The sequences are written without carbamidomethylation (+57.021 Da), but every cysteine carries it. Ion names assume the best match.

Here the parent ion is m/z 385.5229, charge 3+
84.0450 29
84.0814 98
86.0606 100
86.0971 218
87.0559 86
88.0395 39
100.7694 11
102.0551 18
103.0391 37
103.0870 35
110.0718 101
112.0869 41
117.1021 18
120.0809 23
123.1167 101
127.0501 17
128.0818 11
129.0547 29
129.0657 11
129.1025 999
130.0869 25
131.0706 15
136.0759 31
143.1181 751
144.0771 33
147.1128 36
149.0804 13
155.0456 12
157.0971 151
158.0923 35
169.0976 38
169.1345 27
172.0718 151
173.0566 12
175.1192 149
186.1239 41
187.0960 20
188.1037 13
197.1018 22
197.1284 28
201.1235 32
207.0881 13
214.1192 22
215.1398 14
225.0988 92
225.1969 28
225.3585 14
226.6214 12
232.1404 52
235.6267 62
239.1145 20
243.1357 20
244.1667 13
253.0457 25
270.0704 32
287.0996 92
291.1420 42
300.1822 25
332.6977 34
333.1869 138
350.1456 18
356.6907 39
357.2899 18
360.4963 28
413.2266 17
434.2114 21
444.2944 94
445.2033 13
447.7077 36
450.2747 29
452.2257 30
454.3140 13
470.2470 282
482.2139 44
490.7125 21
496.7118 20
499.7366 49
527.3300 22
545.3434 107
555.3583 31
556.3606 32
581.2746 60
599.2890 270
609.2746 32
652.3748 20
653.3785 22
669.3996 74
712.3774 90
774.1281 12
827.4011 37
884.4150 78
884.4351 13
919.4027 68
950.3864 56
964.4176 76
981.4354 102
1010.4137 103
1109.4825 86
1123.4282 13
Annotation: [(175.1192, "y1"), (232.1404, "y2"), (333.1869, "y3"), (470.2470, "y4"), (235.6267, "y4²⁺"), (599.2890, "y5"), (712.3774, "y6"), (356.6907, "y6²⁺"), (827.4011, "y7"), (884.4150, "y8"), (499.7366, "y9²⁺"), (157.0971, "b2"), (158.0923, "y1-NH3"), (226.6214, "y4-H2O²⁺"), (581.2746, "y5-H2O"), (291.1420, "y5-H2O²⁺"), (981.4354, "y9-NH3"), (482.2139, "b10-NH3²⁺"), (129.1025, "a2"), (144.0771, "int. NG-CO"), (172.0718, "int. NG"), (173.0566, "int. GD"), (186.1239, "int. VN-CO"), (214.1192, "int. VN"), (215.1398, "int. IE-CO"), (239.1145, "int. HT"), (243.1357, "int. IE"), (287.0996, "int. NGD"), (84.0450, "immonium E-H2O"), (86.0971, "immonium L/I"), (87.0559, "immonium N"), (88.0395, "immonium D"), (102.0551, "immonium E"), (110.0718, "immonium H"), (112.0869, "immonium R-NH3")]
Sequence: GVNGDIEHTGR - confident, 99%
Modifications: none; Calculated mass: 1153.5476 Da; Error: -0.6 ppm; Explained intensity: 55%; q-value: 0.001; Organism: Saccharomyces cerevisiae; Precursor neutral mass: 1153.547 Da

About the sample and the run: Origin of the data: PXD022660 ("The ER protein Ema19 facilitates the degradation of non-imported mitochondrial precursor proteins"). The study's record names Chlamydomonas reinhardtii and Saccharomyces cerevisiae. Sample details: material: cell lysate; medium: full medium with 2% glucose; extract: GFP-Trap co-immunoprecipitation, on-bead tryptic digest. The enzyme used for digestion was trypsin. Measurements were performed with Q Exactive HF as the instrument. These are deconvoluted peaks, so an ion of higher charge, the precursor included, can appear at its 1+ m/z.